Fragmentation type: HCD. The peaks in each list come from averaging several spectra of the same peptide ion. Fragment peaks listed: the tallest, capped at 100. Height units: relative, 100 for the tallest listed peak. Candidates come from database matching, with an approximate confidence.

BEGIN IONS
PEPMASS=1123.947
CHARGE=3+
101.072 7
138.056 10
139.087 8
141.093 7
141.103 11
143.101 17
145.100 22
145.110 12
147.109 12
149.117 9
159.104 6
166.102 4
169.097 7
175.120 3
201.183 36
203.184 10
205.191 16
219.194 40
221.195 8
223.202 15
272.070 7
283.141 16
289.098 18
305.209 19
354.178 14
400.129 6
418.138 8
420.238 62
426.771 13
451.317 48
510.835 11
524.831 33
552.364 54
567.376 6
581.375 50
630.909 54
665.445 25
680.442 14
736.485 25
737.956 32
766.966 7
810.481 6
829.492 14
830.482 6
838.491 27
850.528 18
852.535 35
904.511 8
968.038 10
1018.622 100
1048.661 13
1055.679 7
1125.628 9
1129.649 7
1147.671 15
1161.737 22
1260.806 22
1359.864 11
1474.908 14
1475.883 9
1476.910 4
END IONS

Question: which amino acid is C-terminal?
Lysine, i.e. K.

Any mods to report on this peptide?
Reportable modification: yes; an iTRAQ 8-plex tag on the N-terminus, an iTRAQ 8-plex tag on K2, carbamidomethylation on C14 and an iTRAQ 8-plex tag on K23.

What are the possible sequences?
1. (itraq8)-DK(itraq8)PVIVVDGSGMQC(cam)QEPANALTK(itraq8) (almost certain, 99%)

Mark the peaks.
  1018.622 y7
  420.238 b1
  630.909 b6++
  552.364 y2
  581.375 b5++
  451.317 y1
  852.535 b2
  524.831 b4++
  737.956 b8++
  838.491 b11++
  665.445 y3
  736.485 y4
  1161.737 b5
  1260.806 b6
  305.209 whole tag
  289.098 int QC(cam)
  850.528 y5
  283.141 int PAN
  1147.671 y8
  680.442 b7++
  829.492 b11-H2O++
  354.178 int PANA
  1474.908 b8
  426.771 b2++
  1048.661 b4
  1359.864 b7
  141.103 int PA-CO
  968.038 b13++
  418.138 int C(cam)QE
  101.072 Imm-Q
  1129.649 y8-H2O
  169.097 int PA
  400.129 int C(cam)QE-H2O

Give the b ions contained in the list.
b1, b2, b4, b5, b6, b7, b8, b11 and b13.

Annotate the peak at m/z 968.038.
Ion: b13++. m/z: 968.038. Corresponds to the first 13 residues (DKPVIVVDGSGMQ), charge 2+.

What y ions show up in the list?
y1, y2, y3, y4, y5, y7 and y8.